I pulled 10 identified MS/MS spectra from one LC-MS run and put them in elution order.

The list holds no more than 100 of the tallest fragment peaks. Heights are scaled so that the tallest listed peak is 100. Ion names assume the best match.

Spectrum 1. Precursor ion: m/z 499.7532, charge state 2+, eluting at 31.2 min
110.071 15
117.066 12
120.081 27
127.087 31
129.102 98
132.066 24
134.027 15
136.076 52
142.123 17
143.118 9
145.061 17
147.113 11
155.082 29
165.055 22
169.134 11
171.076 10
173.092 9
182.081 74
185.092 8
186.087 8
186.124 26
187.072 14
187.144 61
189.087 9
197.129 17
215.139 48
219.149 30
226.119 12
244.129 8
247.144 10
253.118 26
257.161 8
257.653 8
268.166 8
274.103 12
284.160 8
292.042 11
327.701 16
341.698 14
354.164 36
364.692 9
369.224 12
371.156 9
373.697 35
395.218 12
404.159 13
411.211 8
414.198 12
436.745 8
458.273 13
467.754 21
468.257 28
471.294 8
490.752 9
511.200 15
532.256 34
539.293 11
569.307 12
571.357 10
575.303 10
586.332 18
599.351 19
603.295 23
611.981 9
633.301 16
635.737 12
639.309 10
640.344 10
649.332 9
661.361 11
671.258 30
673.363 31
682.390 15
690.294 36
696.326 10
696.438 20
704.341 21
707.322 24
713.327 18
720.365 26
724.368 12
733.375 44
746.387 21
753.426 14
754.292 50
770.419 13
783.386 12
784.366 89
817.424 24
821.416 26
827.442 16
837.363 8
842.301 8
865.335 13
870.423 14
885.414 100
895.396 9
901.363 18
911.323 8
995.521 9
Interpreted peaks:
885.414: y8+
784.366: y7+
182.081: y1+
187.144: a2+
136.076: Y immonium
215.139: b2+
373.697: b7++
720.365: y7-CH4SO+
253.118: y2+
821.416: y8-CH4SO+
817.424: b8+
746.387: b7+
467.754: p-CH4SO++
599.351: b6+
713.327: y6+
197.129: b2-H2O+
682.390: b7-CH4SO+
753.426: b8-CH4SO+
404.159: internal-GQM[Oxidation]A
571.357: a6+
649.332: y6-CH4SO+
490.752: p-H2O++
364.692: b7-H2O++
471.294: b5+
268.166: b3-H2O+
257.161: internal-AKG
Candidates, best first:
1) ITAKGQM[Oxidation]AY: 99%
Matched intensity: 37%

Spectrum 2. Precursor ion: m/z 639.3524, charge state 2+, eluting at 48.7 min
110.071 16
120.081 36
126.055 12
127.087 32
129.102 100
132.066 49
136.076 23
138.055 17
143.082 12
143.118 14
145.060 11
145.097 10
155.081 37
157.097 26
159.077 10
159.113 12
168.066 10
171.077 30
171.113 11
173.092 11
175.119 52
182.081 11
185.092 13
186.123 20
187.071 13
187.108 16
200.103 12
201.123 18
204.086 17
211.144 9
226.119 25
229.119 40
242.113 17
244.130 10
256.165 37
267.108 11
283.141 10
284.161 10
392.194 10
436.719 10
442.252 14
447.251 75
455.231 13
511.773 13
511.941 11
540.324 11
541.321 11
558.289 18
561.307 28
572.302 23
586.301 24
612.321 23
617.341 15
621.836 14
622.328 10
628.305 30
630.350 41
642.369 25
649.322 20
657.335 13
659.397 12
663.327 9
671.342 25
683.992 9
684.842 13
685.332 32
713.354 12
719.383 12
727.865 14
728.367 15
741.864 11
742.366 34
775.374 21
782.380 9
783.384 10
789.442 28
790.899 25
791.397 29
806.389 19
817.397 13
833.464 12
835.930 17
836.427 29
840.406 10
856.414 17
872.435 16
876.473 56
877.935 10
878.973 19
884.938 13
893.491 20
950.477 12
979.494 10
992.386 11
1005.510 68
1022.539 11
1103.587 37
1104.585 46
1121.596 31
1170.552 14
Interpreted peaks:
129.102: a2+
447.251: y7++
1005.510: y8-NH3+
876.473: y7-NH3+
175.119: y1+
1104.585: y9-NH3+
630.350: p-H2O++
1103.587: b10+
256.165: b3+
120.081: F immonium
789.442: y6-NH3+
561.307: y9++
157.097: b2+
642.369: y5-NH3+
893.491: y7+
442.252: y3-NH3+
511.773: y8++
659.397: y5+
541.321: y4-NH3+
1022.539: y8+
Candidates, best first:
1) GVVESFTVQRR: 99%
Matched intensity: 35%

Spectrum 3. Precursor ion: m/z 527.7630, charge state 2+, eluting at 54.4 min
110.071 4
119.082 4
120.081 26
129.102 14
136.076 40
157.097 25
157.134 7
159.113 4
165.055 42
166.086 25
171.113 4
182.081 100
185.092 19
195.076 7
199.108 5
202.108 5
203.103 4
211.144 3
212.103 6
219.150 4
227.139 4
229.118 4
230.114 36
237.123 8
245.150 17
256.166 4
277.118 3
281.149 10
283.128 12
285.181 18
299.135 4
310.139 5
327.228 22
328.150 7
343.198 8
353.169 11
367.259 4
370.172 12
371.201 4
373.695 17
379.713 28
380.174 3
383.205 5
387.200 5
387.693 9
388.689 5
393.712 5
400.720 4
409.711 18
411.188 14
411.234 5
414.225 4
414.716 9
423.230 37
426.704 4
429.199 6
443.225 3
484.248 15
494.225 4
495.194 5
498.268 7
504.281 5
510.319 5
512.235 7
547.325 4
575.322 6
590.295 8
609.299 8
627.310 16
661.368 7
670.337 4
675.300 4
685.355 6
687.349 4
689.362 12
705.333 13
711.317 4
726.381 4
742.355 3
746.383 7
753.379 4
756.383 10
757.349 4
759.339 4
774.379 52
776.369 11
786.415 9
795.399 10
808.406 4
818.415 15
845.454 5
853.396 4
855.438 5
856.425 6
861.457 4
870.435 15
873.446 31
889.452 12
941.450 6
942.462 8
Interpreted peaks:
182.081: y1+
774.379: b7+
136.076: Y immonium
873.446: b8+
120.081: F immonium
157.097: a2+
185.092: b2+
627.310: b6+
484.248: y8++
870.435: y7+
370.172: b4+
281.149: y2+
387.693: b7++
609.299: b6-H2O+
746.383: a7+
498.268: b5+
685.355: y5+
856.425: b8-NH3+
504.281: internal-KEFV
845.454: a8+
855.438: b8-H2O+
411.234: internal-PNAK
299.135: b3+
687.349: internal-PNAKEF
757.349: b7-NH3+
443.225: internal-NAKE
Candidates, best first:
1) SPNAKEFVY: 99%
Matched intensity: 40%

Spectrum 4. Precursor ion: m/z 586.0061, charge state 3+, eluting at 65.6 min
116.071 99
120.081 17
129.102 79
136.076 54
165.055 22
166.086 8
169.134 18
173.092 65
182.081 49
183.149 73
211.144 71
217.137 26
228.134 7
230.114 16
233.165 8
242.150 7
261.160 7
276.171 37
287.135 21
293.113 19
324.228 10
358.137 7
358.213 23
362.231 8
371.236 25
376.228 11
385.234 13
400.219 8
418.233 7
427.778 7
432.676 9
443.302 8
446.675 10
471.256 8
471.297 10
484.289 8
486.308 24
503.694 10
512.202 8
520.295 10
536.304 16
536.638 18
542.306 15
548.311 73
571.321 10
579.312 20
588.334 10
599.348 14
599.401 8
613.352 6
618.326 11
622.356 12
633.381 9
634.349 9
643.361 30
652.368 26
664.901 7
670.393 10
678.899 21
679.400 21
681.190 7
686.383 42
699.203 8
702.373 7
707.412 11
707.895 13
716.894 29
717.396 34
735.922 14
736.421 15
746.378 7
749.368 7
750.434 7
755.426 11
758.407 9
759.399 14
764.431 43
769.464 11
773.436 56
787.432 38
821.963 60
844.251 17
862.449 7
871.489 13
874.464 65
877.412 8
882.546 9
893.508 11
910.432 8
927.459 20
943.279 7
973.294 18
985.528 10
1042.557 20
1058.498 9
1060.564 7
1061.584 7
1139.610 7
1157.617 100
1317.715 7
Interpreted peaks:
1157.617: y13+
116.071: y1+
548.311: y17+++
183.149: a2+
211.144: b2+
173.092: y2+
874.464: y10+
821.963: y17++
773.436: y16++
764.431: y16-H2O++
686.383: y8+
787.432: y9+
276.171: internal-FK
717.396: y15++ isotope
643.361: y14++
716.894: y15++
486.308: internal-PLFK
358.213: internal-PLF
679.400: b13++ isotope
287.135: y4+
678.899: b13++
1042.557: y12-H2O+
579.312: y13++
120.081: F immonium
230.114: y3+
599.348: y7+
707.895: y15-H2O++
471.297: b4+
670.393: internal-PLFKPS
324.228: b3+
882.546: b8+
634.349: y14-H2O++
233.165: internal-LF-CO
471.256: y6+
400.219: y5+
443.302: a4+
242.150: internal-AIG
1139.610: y13-H2O+
1060.564: y12+
261.160: internal-LF
228.134: internal-IGG
Candidates, best first:
1) LPLFKPSVSTSKAIGGGP: 99%
Matched intensity: 60%

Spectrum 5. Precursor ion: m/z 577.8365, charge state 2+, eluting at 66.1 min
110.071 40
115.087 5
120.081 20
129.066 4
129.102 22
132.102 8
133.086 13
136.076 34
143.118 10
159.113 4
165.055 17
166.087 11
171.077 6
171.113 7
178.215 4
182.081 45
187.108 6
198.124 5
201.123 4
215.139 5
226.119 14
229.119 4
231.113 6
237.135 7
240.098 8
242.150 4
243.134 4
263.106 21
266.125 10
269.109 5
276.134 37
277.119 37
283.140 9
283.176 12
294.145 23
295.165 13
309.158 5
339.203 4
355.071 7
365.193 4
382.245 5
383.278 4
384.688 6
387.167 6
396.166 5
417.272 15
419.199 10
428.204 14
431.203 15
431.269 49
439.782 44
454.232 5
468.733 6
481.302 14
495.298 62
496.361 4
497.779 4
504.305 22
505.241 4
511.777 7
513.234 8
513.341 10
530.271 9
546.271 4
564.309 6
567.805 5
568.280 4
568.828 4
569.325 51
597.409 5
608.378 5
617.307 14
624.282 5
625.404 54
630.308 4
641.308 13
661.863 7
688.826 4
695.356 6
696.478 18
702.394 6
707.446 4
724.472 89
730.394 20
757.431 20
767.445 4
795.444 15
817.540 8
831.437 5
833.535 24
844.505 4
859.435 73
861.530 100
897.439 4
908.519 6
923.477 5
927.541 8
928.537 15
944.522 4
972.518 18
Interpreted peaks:
861.530: b7+
724.472: b6+
495.298: b8++
625.404: b5+
569.325: p-NH3++
431.269: b7++
110.071: H immonium
277.119: y2-NH3+
276.134: y2-H2O+
833.535: a7+
294.145: y2+
120.081: F immonium
696.478: a6+
431.203: y3+
641.308: y5-H2O+
166.087: y1+
266.125: internal-HQ
530.271: y4+
237.135: internal-VH
215.139: internal-LE-CO
597.409: a5+
608.378: b5-NH3+
365.193: internal-VHQ
568.828: p-H2O++
496.361: b4+
229.119: internal-EV
201.123: internal-EV-CO
844.505: b7-NH3+
707.446: b6-NH3+
243.134: internal-LE
383.278: b3+
Candidates, best first:
1) RLILEVHQF: 99%
Matched intensity: 49%

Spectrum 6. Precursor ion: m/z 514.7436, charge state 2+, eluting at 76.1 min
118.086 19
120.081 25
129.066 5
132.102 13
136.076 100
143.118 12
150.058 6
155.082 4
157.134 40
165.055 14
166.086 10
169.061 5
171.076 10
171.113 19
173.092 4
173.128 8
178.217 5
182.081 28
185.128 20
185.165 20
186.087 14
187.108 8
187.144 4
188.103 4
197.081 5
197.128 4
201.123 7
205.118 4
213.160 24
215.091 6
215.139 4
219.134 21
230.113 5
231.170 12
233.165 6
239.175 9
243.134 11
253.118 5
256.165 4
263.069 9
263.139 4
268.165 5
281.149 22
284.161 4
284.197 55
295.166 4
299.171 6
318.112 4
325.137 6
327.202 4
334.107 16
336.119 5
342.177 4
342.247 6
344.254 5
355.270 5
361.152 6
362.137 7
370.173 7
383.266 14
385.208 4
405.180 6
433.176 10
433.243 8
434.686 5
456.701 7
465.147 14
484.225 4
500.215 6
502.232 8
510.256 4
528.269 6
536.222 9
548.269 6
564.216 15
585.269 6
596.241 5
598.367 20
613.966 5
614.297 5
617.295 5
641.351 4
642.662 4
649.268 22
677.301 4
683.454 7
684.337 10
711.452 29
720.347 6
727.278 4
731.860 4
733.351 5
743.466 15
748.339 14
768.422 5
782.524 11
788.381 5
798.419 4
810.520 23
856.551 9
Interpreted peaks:
136.076: Y immonium
157.134: a2+
281.149: y2+
649.268: b6+
185.128: b2+
118.086: y1+
334.107: internal-ADM[Oxidation]
748.339: b7+
465.147: internal-MADM[Oxidation]
433.176: internal-ADM[Oxidation]V
684.337: b7-CH4SO+
502.232: b5+
362.137: internal-DM[Oxidation]V
585.269: b6-CH4SO+
720.347: a7+
318.112: internal-MAD
263.139: y2-H2O+
484.225: b5-H2O+
Candidates, best first:
1) ALMADM[Oxidation]VYV: 90%
2) ALM[Oxidation]ADMVYV: 10%
Matched intensity: 30%

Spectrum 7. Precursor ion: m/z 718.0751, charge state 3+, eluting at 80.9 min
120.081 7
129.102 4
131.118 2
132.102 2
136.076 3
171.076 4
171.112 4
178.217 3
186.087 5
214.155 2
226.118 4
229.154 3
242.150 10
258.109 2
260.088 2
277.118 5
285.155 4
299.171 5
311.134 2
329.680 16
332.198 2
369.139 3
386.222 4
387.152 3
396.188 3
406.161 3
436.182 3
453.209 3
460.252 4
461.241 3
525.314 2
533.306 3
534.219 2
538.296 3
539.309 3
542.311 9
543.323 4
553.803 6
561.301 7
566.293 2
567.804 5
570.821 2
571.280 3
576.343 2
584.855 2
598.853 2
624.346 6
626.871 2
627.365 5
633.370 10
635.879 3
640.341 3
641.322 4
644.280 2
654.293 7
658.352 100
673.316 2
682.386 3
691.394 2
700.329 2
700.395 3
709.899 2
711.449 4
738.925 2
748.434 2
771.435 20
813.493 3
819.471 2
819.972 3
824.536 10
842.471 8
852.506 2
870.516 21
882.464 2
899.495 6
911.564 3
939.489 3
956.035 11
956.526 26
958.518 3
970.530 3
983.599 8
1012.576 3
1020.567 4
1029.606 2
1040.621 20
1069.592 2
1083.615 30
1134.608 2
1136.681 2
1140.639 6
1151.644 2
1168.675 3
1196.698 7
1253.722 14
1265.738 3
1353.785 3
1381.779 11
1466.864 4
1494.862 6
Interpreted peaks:
658.352: y6+
1083.615: b10+
771.435: y7+
329.680: y6++
1253.722: b12+
956.035: y18++
1381.779: b13+
242.150: b2+
824.536: b7+
542.311: b10++
1196.698: b11+
561.301: y5+
899.495: y8+
1494.862: b14+
186.087: internal-GQ
299.171: internal-LGQ
627.365: b12++
711.449: b6+
460.252: y4+
641.322: y6-NH3+
171.112: internal-LG
1466.864: a14+
386.222: y7++
533.306: b10-H2O++
911.564: b8+
640.341: y6-H2O+
682.386: b13-H2O++
1353.785: a13+
939.489: y9-NH3+
214.155: a2+
882.464: y8-NH3+
691.394: b13++
1069.592: y10+
260.088: internal-SGD
598.853: b11++
525.314: internal-PTGIR
738.925: b14-H2O++
Candidates, best first:
1) IQTLRVLSGDLGQLPTGIRD: 99%
Matched intensity: 56%

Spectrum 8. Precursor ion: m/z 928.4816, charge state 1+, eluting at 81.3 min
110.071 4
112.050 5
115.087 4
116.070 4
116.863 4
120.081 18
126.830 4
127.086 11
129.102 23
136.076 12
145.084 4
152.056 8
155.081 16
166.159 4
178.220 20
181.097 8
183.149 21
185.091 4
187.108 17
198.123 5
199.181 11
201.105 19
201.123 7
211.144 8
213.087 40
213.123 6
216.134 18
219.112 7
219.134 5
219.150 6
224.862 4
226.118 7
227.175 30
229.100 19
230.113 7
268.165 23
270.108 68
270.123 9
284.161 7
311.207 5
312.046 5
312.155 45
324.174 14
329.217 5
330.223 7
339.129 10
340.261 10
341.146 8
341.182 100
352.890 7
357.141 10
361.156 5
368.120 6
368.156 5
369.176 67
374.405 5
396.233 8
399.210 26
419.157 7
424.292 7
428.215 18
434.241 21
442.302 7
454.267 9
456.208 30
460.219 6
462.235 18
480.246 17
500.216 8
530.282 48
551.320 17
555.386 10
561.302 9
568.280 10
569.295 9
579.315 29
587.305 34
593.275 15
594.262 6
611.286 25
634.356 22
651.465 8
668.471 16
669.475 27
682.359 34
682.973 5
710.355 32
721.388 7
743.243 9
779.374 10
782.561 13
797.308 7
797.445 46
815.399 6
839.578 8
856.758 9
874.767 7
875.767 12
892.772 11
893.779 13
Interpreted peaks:
530.282: y5+
797.445: y8+
682.359: a7+
587.305: y6+
710.355: b7+
399.210: b4+
611.286: b6+
201.105: a2+
229.100: b2+
593.275: b6-H2O+
779.374: b8-H2O+
569.295: y6-H2O+
201.123: y2-H2O+
219.134: y2+
Candidates, best first:
1) MPIGPDVSL: 99%
Matched intensity: 22%

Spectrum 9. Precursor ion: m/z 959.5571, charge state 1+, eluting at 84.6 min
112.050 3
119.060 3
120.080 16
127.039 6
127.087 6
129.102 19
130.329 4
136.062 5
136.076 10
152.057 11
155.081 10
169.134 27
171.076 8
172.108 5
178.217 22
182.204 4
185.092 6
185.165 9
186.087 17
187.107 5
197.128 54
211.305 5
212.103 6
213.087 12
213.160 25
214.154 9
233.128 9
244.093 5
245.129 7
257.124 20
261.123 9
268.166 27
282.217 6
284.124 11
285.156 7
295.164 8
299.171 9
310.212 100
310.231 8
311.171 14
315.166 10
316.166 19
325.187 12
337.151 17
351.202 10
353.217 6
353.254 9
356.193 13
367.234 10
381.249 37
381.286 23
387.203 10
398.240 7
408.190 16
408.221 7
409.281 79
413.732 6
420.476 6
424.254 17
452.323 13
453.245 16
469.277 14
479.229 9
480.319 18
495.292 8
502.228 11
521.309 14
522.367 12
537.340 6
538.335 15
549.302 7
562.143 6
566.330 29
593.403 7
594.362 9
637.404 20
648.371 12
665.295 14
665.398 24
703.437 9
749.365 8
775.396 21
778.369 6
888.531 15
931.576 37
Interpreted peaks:
566.330: b6+
665.398: b7+
637.404: a7+
257.124: b3+
186.087: b2+
337.151: b4-NH3+
453.245: b5+
538.335: a6+
648.371: b7-NH3+
136.076: Y immonium
703.437: y6+
295.164: y2+
549.302: b6-NH3+
Candidates, best first:
1) GQAPVLVIY: 90%
Matched intensity: 17%

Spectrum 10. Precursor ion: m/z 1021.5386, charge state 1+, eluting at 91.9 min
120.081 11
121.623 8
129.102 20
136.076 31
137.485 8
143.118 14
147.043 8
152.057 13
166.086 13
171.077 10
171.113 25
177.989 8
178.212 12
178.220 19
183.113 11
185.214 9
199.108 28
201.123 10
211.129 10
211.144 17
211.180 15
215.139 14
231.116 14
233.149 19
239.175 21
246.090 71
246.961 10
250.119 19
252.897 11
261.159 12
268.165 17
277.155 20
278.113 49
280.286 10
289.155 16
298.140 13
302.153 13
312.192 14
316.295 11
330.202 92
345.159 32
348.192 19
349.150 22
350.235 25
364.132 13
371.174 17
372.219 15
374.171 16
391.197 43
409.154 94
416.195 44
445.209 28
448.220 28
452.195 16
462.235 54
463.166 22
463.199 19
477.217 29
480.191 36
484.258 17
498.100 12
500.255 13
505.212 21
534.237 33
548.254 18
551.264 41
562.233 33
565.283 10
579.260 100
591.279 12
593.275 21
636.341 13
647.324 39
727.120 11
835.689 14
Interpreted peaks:
579.260: b5+
409.154: internal-MNY
330.202: y3+
416.195: b4+
391.197: internal-NYL
551.264: a5+
562.233: b5-NH3+
345.159: internal-VMN
136.076: Y immonium
171.113: b2+
233.149: y2+
143.118: a2+
215.139: y2-H2O+
312.192: y3-H2O+
302.153: b3+
Candidates, best first:
1) AVMNYLPTL: 99%
Matched intensity: 35%

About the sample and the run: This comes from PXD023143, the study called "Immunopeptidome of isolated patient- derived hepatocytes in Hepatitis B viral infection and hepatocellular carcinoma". The analysed material came from Homo sapiens. The sample: extract: HLA-I bound peptides (immunoprecipitation). Take into account that no protease digestion was applied to these peptides. These are HCD spectra acquired on Orbitrap Fusion Lumos.